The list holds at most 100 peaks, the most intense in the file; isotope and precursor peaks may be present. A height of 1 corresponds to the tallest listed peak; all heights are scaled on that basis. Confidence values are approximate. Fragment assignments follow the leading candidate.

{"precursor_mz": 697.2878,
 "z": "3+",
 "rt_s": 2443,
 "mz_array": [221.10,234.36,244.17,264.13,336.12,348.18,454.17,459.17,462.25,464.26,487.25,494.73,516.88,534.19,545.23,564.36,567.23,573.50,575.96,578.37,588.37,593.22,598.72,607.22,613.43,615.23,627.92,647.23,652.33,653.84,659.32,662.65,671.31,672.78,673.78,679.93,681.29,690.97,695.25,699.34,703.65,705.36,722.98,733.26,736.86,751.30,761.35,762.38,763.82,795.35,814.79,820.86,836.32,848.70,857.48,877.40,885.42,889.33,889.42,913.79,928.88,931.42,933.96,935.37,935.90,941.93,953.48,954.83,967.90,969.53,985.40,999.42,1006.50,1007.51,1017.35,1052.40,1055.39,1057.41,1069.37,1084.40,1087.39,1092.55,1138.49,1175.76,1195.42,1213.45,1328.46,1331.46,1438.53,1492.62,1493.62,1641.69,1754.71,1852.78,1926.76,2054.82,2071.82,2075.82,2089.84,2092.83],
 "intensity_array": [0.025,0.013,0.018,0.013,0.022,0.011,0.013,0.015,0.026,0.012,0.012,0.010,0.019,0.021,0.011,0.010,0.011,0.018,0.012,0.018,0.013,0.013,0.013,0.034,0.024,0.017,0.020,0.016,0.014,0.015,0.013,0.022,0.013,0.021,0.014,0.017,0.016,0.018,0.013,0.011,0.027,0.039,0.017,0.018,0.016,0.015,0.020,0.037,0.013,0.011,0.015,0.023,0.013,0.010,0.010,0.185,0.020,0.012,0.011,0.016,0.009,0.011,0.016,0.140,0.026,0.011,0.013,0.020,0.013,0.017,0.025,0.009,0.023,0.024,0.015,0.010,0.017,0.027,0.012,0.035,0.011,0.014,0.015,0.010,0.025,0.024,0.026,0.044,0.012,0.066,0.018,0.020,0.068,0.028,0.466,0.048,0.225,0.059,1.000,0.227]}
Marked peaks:
462.25  y4
705.36  y6
762.38  y7
877.40  y8
681.29  y12++
1492.62  y13
1754.71  y15
935.37  y16++
1926.76  y17
336.12  b3
607.22  b10++
1328.46  b11
814.79  b14++
494.73  y9-H2O++
672.78  y12-NH3++
1195.42  b10-H2O
1493.62  y13 isotope
Putative IDs:
1. YGDDFMHSMEN(+0.98)GGWDLSK: almost certain
Modified residues: deamidation on N11 | Chemical formula: C90H124N22O32S2 | Matched intensity: 30% | Backbone bonds with an ion: 9 of 17 | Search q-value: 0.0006 | Protein: ATP synthase subunit beta (atpD, A5FLS1) | Taxon: Flavobacterium johnsoniae | Precursor neutral mass: 2088.842 Da

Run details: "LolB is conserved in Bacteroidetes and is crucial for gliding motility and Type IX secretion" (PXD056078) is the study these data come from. Sample from Flavobacterium johnsoniae. Peptides were produced with trypsin as the protease. For these measurements the instrument was timsTOF Pro.